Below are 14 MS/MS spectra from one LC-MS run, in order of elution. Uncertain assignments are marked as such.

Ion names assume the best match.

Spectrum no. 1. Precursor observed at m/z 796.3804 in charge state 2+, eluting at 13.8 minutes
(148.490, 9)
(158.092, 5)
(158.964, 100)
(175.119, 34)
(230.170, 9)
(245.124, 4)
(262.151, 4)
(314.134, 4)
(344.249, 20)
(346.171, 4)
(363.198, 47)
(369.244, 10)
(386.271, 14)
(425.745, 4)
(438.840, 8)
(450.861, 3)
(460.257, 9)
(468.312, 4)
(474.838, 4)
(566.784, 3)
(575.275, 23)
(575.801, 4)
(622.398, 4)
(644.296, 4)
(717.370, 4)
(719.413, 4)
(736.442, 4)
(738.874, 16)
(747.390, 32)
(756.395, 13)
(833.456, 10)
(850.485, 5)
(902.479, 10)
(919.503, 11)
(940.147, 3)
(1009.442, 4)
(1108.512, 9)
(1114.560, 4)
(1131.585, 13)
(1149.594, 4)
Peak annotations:
- 175.12: y1 +R
- 262.15: y2 +S
- 363.20: y3 +T
- 575.28: y5 +PD
- 386.27: b1 +(tmt)-R
- 622.40: b3 +VH
- 736.44: b4 +N
- 850.49: b5 +N
- 425.75: b5^2+
- 158.09: y1-NH3
- 245.12: y2-NH3
- 346.17: y3-NH3
- 644.30: y6-H3PO4
- 1009.44: y9-H3PO4
- 1108.51: y10-H3PO4
- 468.31: b2-NH3
- 719.41: b4-NH3
- 833.46: b5-NH3
- 919.50: b6-H3PO4
- 460.26: b6-H3PO4^2+
- 1131.59: b8-H3PO4
- 747.39: precursor-H3PO4^2+
- 314.13: PDT internal
- 230.17: whole tag
Proposed sequence: (tmt)-RVHNNS(ph)PDTSR
Chance of being right: 99%
Alternatives: n/a
Protein's organism: Homo sapiens

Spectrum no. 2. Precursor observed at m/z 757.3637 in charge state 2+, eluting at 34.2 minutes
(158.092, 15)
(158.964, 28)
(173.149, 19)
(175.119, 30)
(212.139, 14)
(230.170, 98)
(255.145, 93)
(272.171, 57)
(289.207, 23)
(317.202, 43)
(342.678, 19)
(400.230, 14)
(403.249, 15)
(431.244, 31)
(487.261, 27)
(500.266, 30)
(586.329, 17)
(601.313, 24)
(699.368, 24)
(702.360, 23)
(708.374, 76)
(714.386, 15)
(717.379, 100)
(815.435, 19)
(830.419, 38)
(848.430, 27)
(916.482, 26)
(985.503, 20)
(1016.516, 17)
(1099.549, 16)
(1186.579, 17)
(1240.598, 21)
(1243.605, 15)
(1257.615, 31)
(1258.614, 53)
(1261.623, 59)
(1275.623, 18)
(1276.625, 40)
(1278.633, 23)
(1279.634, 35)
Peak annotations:
- 175.12: y1 +R
- 272.17: y2 +P
- 400.23: y3 +Q
- 487.26: y4 +S
- 586.33: y5 +V
- 714.39: y6 +Q
- 815.44: y7 +T
- 916.48: y8 +T
- 317.20: b1 +(tmt)-S
- 431.24: b2 +N
- 158.09: y1-NH3
- 255.15: y2-NH3
- 985.50: y9-H3PO4
- 1099.55: y10-H3PO4
- 500.27: b3-H3PO4
- 601.31: b4-H3PO4
- 702.36: b5-H3PO4
- 830.42: b6-H3PO4
- 1016.52: b8-H3PO4
- 289.21: a1
- 403.25: a2
- 708.37: precursor-H3PO4^2+
- 230.17: whole tag
Proposed sequence: (tmt)-SNS(ph)TTQVSQPR
Chance of being right: 98%
Alternatives: n/a
Protein's organism: Homo sapiens

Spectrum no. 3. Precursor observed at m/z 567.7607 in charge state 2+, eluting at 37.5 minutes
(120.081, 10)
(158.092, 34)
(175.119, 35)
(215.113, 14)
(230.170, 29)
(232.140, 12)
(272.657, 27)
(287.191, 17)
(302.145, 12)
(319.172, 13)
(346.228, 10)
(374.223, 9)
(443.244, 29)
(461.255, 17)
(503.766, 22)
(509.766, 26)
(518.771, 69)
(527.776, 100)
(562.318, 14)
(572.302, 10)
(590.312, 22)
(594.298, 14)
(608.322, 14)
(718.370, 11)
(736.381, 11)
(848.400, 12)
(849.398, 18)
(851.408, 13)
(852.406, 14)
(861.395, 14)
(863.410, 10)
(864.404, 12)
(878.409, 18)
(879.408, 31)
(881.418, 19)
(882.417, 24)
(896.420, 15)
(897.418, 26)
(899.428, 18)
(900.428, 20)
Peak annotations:
- 175.12: y1 +R
- 232.14: y2 +G
- 319.17: y3 +S
- 594.30: y5 +FQ
- 287.19: b1 +(tmt)-G
- 374.22: b2 +S
- 158.09: y1-NH3
- 215.11: y2-NH3
- 302.15: y3-NH3
- 443.24: b3-H3PO4
- 590.31: b4-H3PO4
- 718.37: b5-H3PO4
- 346.23: a2
- 518.77: precursor-H3PO4^2+
- 120.08: immonium F
- 230.17: whole tag
Proposed sequence: (tmt)-GSS(ph)FQSGR
Chance of being right: 98%
Alternatives: n/a
Protein's organism: Homo sapiens

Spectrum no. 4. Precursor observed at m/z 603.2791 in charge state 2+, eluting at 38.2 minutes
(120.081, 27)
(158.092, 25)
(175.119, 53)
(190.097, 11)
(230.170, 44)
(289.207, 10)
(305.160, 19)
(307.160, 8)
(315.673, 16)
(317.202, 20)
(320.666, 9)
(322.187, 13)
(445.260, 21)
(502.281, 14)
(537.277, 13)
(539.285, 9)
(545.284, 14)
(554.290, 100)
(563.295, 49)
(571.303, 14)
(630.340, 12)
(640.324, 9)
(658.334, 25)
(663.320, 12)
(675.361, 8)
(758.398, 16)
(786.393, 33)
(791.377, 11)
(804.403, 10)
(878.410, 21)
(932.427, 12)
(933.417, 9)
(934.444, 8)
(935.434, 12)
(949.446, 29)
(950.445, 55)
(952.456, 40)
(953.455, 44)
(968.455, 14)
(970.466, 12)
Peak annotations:
- 175.12: y1 +R
- 322.19: y2 +F
- 537.28: y4 +SQ
- 317.20: b1 +(tmt)-S
- 445.26: b2 +Q
- 502.28: b3 +G
- 158.09: y1-NH3
- 305.16: y2-NH3
- 663.32: y6-H3PO4
- 791.38: y7-H3PO4
- 571.30: b4-H3PO4
- 658.33: b5-H3PO4
- 786.39: b6-H3PO4
- 289.21: a1
- 554.29: precursor-H3PO4^2+
- 120.08: immonium F
- 230.17: whole tag
Proposed sequence: (tmt)-SQGS(ph)SQFR
Chance of being right: 98%
Alternatives: n/a
Protein's organism: Homo sapiens

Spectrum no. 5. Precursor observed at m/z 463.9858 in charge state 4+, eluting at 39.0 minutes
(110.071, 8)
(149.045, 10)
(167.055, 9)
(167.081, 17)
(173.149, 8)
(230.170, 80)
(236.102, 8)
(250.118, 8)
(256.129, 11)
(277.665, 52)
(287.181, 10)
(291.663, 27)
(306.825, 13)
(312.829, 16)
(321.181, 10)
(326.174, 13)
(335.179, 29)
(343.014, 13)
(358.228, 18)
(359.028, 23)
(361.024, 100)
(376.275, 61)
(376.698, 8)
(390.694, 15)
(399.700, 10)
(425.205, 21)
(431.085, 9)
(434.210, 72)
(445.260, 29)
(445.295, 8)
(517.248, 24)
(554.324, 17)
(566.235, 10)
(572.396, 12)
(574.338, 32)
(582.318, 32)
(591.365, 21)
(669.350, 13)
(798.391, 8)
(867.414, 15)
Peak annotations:
- 376.28: y1 +K(tmt)
- 591.37: y3 +QS
- 358.23: b1 +(tmt)-Q
- 445.26: b2 +S
- 582.32: b3 +H
- 291.66: b3^2+
- 669.35: b4 +S
- 335.18: b4^2+
- 798.39: b5 +E
- 399.70: b5^2+
- 445.30: y2-H2O
- 574.34: y3-NH3
- 287.18: y3-H2O^2+
- 326.17: b4-H2O^2+
- 390.69: b5-H2O^2+
- 867.41: b6-H3PO4
- 434.21: b6-H3PO4^2+
- 566.24: b8-H2O^2+
- 554.32: a3
- 110.07: immonium H
- 230.17: whole tag
Proposed sequence: (tmt)-QSHSES(ph)PSLQSK(tmt)
Chance of being right: 98%
Alternatives: n/a
Protein's organism: Homo sapiens

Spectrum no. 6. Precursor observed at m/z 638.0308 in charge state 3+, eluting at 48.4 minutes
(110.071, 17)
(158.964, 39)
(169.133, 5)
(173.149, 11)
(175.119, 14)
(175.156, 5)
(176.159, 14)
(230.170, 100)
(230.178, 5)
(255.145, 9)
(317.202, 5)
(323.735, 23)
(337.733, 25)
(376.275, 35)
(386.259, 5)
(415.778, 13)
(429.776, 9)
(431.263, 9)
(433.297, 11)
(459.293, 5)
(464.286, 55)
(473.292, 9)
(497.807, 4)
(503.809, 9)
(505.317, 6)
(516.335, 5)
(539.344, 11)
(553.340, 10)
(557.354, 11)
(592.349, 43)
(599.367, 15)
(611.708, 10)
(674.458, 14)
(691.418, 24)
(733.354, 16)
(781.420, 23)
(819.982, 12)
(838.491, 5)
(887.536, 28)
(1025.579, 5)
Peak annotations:
- 376.28: y1 +K(tmt)
- 505.32: y2 +E
- 592.35: y3 +S
- 691.42: y4 +V
- 887.54: y6 +PV
- 317.20: b1 +(tmt)-S
- 674.46: b2 +K(tmt)
- 337.73: b2^2+
- 386.26: b3^2+ +P
- 429.78: b4^2+ +S
- 464.29: b5-H3PO4^2+
- 230.17: whole tag
Proposed sequence: (tmt)-SK(tmt)PSS(ph)PVVSEK(tmt)
Chance of being right: 98%
Alternatives: n/a
Protein's organism: Homo sapiens

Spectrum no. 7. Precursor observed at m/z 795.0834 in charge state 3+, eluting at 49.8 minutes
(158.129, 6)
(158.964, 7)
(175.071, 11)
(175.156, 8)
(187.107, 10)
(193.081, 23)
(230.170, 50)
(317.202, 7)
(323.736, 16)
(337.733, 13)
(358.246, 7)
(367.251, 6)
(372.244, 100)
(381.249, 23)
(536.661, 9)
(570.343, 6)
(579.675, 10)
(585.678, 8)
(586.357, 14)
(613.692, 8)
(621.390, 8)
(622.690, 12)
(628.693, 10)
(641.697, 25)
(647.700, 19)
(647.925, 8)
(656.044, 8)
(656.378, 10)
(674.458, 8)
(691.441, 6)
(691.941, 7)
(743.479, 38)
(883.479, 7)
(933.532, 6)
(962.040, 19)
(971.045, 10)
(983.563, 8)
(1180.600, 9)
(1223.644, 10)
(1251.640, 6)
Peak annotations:
- 193.08: y2 +SS
- 317.20: b1 +(tmt)-S
- 674.46: b2 +K(tmt)
- 337.73: b2^2+
- 175.07: y2-H2O
- 743.48: b3-H3PO4
- 372.24: b3-H3PO4^2+
- 647.93: b6-H3PO4^2+
- 691.44: b7-H3PO4^2+
- 933.53: b11-H3PO4^2+
- 962.04: b12-H3PO4^2+
- 187.11: VS internal
- 230.17: whole tag
- 691.94: b7-H3PO4^2+ iso1
Proposed sequence: (tmt)-SK(tmt)S(ph)PPK(tmt)SPEEEGAVSS
Chance of being right: 95%
Alternatives: n/a
Protein's organism: Homo sapiens

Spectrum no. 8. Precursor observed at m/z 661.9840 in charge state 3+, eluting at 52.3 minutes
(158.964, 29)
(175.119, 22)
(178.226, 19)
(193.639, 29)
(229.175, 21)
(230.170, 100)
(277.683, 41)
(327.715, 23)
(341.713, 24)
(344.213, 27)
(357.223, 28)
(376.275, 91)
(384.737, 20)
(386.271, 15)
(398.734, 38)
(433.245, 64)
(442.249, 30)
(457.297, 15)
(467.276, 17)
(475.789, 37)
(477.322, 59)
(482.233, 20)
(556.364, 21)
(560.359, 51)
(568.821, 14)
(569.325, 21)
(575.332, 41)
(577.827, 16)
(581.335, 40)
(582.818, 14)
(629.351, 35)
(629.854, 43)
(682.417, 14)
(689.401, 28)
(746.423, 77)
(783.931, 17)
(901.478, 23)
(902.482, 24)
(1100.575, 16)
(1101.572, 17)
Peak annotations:
- 376.28: y1 +K(tmt)
- 477.32: y2 +T
- 386.27: b1 +(tmt)-R
- 193.64: b1^2+
- 560.36: y3-CH4SO
- 689.40: y4-CH4SO
- 746.42: y5-CH4SO
- 277.68: b3-H3PO4^2+
- 682.42: b4-H3PO4
- 341.71: b4-H3PO4^2+
- 398.73: b5-H3PO4^2+
- 482.23: b6-H3PO4^2+
- 230.17: whole tag
Proposed sequence: (tmt)-RVS(ph)QNS(ph)LGEM(ox)TK(tmt)
Chance of being right: 98%
Alternatives: n/a
Protein's organism: Homo sapiens

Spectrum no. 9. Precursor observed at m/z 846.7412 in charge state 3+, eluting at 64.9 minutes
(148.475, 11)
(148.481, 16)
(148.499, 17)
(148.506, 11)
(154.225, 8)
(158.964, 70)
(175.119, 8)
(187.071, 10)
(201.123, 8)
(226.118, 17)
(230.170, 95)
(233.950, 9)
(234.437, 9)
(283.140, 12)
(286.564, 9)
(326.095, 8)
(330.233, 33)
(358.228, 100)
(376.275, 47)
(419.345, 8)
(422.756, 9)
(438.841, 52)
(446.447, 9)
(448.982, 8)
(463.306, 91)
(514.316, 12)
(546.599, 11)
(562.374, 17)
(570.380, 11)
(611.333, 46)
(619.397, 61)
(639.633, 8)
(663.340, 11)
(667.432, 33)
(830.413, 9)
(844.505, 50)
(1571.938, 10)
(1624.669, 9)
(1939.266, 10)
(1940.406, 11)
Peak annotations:
- 376.28: y1 +K(tmt)
- 463.31: y2 +S
- 562.37: y3 +V
- 619.40: y4 +G
- 844.51: y6 +PQ
- 422.76: y6^2+
- 358.23: b1 +(tmt)-Q
- 611.33: b4-H3PO4
- 330.23: a1
- 514.32: a3
- 187.07: GE internal
- 201.12: LS internal
- 226.12: PQ internal
- 283.14: PQG internal
- 230.17: whole tag
Proposed sequence: (tmt)-QPSS(ph)PSGEGDGGELSPQGVSK(tmt)
Chance of being right: 65%
Alternatives: (tmt)-QPS(ph)SPSGEGDGGELSPQGVSK(tmt) (15%); (tmt)-QPSSPSGEGDGGELS(ph)PQGVSK(tmt) (5%)
Too few site-determining ions to place the modification firmly.
Protein's organism: Homo sapiens

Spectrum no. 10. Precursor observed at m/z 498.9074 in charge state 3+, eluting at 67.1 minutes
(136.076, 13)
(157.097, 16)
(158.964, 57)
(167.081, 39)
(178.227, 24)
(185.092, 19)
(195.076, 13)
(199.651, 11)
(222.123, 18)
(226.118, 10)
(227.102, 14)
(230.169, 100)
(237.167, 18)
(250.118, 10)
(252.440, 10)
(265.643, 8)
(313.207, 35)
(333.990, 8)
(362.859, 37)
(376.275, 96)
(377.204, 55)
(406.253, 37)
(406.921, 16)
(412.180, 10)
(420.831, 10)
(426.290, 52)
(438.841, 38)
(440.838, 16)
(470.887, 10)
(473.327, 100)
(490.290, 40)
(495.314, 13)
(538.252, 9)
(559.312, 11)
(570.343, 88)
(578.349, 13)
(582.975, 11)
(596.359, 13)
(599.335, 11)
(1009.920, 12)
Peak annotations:
- 376.28: y1 +K(tmt)
- 473.33: y2 +P
- 237.17: y2^2+
- 377.20: b1 +(tmt)-M(ox)
- 490.29: b2 +I
- 426.29: b2-CH4SO
- 559.31: b3-H2O
- 230.17: whole tag
Proposed sequence: (tmt)-M(ox)IST(ph)PS(ph)PK(tmt)
Chance of being right: 40%
Alternatives: (tmt)-M(ox)IS(ph)TPS(ph)PK(tmt) (35%); (tmt)-M(ox)IS(ph)T(ph)PSPK(tmt) (20%)
Too few site-determining ions to place the modification firmly.
Protein's organism: Homo sapiens

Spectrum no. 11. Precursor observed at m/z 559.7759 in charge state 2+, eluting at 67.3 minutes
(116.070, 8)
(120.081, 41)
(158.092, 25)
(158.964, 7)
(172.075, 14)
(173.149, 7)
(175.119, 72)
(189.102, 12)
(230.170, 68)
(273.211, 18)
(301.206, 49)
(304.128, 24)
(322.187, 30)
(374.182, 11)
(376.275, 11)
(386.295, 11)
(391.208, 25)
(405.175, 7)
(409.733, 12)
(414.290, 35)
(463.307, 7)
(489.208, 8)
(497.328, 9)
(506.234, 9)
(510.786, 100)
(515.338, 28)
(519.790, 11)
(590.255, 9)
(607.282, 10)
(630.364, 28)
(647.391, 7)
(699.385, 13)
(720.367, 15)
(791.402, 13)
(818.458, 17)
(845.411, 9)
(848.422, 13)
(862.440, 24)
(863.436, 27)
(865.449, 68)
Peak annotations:
- 175.12: y1 +R
- 322.19: y2 +F
- 301.21: b1 +(tmt)-A
- 414.29: b2 +L
- 515.34: b3 +T
- 630.36: b4 +D
- 158.09: y1-NH3
- 391.21: y3-H3PO4
- 506.23: y4-H3PO4
- 607.28: y5-H3PO4
- 720.37: y6-H3PO4
- 497.33: b3-H2O
- 699.39: b5-H3PO4
- 273.21: a1
- 386.30: a2
- 510.79: precursor-H3PO4^2+
- 120.08: immonium F
- 230.17: whole tag
Proposed sequence: (tmt)-ALTDS(ph)FR
Chance of being right: 99%
Alternatives: n/a
Protein's organism: Homo sapiens

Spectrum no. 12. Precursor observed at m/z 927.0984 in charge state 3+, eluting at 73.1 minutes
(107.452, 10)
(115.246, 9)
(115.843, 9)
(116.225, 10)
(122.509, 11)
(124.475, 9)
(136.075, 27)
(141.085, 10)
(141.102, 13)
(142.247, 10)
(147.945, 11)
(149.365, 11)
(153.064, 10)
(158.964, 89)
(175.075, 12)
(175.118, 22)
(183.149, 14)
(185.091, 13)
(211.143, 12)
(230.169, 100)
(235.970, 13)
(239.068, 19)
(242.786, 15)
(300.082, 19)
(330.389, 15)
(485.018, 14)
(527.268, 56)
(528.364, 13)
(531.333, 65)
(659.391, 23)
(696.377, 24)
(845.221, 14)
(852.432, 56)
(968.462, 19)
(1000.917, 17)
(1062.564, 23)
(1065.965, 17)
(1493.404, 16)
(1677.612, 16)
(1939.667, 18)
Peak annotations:
- 175.12: y1 +R
- 527.27: y4 +QHS
- 852.43: y7 +PLD
- 1062.56: y9 +PL
- 531.33: b3 +(tmt)-STL
- 659.39: b4 +Q
- 136.08: immonium Y
- 230.17: whole tag
Proposed sequence: (tmt)-STLQDS(ph)DEYSNPAPLPLDQHSR
Chance of being right: 65%
Alternatives: (tmt)-STLQDSDEY(ph)SNPAPLPLDQHSR (15%); (tmt)-STLQDSDEYS(ph)NPAPLPLDQHSR (5%)
Too few site-determining ions to place the modification firmly.
Protein's organism: Homo sapiens

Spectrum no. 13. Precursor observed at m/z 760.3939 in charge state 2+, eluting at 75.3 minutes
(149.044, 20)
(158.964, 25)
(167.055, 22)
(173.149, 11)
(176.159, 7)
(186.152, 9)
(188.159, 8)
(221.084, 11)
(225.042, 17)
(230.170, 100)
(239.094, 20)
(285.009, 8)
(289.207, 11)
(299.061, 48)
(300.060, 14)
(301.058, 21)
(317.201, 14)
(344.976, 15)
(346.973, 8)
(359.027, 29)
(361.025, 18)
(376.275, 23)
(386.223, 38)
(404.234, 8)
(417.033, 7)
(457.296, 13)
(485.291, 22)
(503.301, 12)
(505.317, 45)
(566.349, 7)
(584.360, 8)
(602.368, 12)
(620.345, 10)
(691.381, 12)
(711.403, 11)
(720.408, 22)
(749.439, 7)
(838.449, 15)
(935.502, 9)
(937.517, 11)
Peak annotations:
- 376.28: y1 +K(tmt)
- 505.32: y2 +E
- 620.35: y3 +D
- 691.38: y4 +A
- 838.45: y5 +F
- 937.52: y6 +V
- 317.20: b1 +(tmt)-S
- 386.22: b2-H3PO4
- 485.29: b3-H3PO4
- 584.36: b4-H3PO4
- 289.21: a1
- 711.40: precursor-H3PO4^2+
- 230.17: whole tag
Proposed sequence: (tmt)-SS(ph)VVFADEK(tmt)
Chance of being right: 95%
Alternatives: n/a
Protein's organism: Homo sapiens

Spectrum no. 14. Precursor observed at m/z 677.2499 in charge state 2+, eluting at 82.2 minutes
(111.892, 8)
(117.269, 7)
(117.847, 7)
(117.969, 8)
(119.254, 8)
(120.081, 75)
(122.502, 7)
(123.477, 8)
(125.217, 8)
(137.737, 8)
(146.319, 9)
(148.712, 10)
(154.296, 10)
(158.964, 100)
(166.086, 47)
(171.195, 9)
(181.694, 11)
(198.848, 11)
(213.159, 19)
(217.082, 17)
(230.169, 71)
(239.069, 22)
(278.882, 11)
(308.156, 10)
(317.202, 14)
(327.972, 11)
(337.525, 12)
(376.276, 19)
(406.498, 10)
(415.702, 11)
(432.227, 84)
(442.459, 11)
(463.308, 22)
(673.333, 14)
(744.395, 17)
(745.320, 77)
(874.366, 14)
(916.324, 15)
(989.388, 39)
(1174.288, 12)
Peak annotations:
- 166.09: y1 +F
- 317.20: b1 +(tmt)-S
- 432.23: b2 +D
- 745.32: b5-H3PO4
- 874.37: b6-H3PO4
- 989.39: b7-H3PO4
- 120.08: immonium F
- 230.17: whole tag
Proposed sequence: (tmt)-SDES(ph)DEDTF
Chance of being right: 99%
Alternatives: n/a
Protein's organism: Homo sapiens

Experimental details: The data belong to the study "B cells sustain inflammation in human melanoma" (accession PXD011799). Organism: Homo sapiens. Recorded for this sample: material: EBV-immortalized B cells (peripheral blood and tumor-associated); extract: TiO2 phosphopeptide enrichment; fraction: 9. Proteins were cut into peptides with trypsin. Instrument: Orbitrap Fusion Lumos, HCD.